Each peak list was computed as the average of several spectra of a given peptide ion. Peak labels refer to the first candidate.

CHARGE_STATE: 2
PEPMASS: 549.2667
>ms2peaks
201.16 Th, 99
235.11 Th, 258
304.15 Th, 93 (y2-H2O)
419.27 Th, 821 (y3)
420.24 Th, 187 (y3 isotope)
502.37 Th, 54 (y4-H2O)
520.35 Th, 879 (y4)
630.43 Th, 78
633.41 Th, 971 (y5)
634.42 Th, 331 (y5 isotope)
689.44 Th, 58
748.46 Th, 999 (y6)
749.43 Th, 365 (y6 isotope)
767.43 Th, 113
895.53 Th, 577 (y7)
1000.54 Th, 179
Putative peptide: SDFDLTPFR (confident, 99%)
PTMs: none | Molecular formula: C50H72N12O16 | Calculated monoisotopic mass: 1096.5189 Da | Source protein: N-methyl-L-tryptophan oxidase (solA, P40874) | Residues: 359-367 | Species: Escherichia coli

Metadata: organism=Escherichia coli. MS2 fragmentation method: HCD. Fragment m/z values are accurate only to about 0.5.